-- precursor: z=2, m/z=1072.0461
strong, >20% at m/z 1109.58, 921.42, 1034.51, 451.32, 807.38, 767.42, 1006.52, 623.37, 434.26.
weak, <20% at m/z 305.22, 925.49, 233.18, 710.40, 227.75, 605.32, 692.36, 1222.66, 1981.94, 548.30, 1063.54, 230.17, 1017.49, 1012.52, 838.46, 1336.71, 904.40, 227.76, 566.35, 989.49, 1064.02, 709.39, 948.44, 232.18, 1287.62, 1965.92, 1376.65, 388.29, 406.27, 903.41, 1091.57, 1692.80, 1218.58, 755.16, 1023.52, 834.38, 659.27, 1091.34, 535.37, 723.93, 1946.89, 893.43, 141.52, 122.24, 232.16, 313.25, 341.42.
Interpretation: (tmtpro)-ENGSDNLPSSAGSGDK(tmtpro)
Estimated confidence: near certain
Not ruled out: nothing close
Elemental formula: C75[13C]14H145N21[15N]4O35; Calculated monoisotopic mass: 2142.0686 Da; Matched intensity: 79%; Source protein: Tumor protein D54 (TPD52L2, O43399); Residues: 183-198
Peak annotations: 305.22 = whole tag, 406.27 = a1, 434.26 = b1, 451.32 = y1, 548.30 = b2, 566.35 = y2, 605.32 = b3, 623.37 = y3, 692.36 = b4, 710.40 = y4, 767.42 = y5, 807.38 = b5, 838.46 = y6, 893.43 = a6, 903.41 = b6-H2O, 904.40 = b6-NH3, 921.42 = b6, 925.49 = y7, 1006.52 = a7, 1012.52 = y8, 1017.49 = b7-NH3, 1034.51 = b7, 1063.54 = parent-NH3^2, 1091.57 = y9-H2O, 1109.58 = y9, 1218.58 = b9, 1222.66 = y10, 1287.62 = b10-H2O, 1336.71 = y11, 1376.65 = b11

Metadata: Species sampled: Homo sapiens. The sample: material: cells. The protease used was trypsin. Fragmentation method: HCD.